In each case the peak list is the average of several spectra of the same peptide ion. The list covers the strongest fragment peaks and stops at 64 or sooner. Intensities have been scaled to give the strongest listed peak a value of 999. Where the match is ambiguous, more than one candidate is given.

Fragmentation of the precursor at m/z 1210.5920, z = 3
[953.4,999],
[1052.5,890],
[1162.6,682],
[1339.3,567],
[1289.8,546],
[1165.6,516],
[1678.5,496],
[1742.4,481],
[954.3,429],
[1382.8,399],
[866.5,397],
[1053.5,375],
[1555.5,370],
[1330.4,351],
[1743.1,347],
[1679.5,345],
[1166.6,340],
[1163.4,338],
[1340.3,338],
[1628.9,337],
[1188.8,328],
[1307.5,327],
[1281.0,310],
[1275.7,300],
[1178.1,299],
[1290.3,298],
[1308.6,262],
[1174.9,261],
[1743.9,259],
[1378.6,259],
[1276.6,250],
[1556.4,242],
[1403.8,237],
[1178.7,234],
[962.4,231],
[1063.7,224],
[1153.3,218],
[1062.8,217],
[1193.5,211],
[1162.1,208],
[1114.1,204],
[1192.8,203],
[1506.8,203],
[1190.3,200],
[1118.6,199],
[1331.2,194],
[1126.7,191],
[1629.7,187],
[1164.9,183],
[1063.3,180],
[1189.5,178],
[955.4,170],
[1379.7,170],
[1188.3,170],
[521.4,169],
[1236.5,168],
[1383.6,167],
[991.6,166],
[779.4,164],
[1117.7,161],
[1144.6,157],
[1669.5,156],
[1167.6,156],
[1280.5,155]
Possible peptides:
1. SRPVFDFLTVLQC[Carbamidomethyl]C[Carbamidomethyl]PTSDGAAAAIVSSEEFVQK | near certain
Modifications: carbamidomethylation on C13 and carbamidomethylation on C14
Theoretical neutral mass: 3628.7542 Da
Explained intensity: 66%
Bonds covered: 17 of 32
Species: Rattus norvegicus
Labelled peaks: 521.4 is y4; 779.4 is y6; 866.5 is y7; 953.4 is y8; 954.3 is y8 13C; 962.4 is b8; 1052.5 is y9; 1053.5 is y9 13C; 1062.8 is b18 2+; 1114.1 is y21 2+; 1117.7 is b20-H2O 2+; 1126.7 is b20 2+; 1144.6 is b10-H2O; 1162.1 is b21 2+; 1162.6 is b10; 1163.4 is b10 13C; 1165.6 is y10; 1166.6 is y10 13C; 1178.1 is y22 2+; 1236.5 is y11; 1275.7 is b11; 1276.6 is b11 13C; 1289.8 is b24 2+; 1307.5 is y12; 1308.6 is y12 13C; 1339.3 is b25 2+; 1378.6 is y13; 1379.7 is y13 13C; 1382.8 is b26 2+; 1403.8 is b12; 1506.8 is y15; 1555.5 is b29 2+; 1628.9 is b30 2+; 1669.5 is b31-H2O 2+; 1678.5 is b31 2+; 1742.4 is b32 2+

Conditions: organism=Rattus norvegicus. Ions fragmented via CID. Fragment m/z values are accurate only to about 0.5.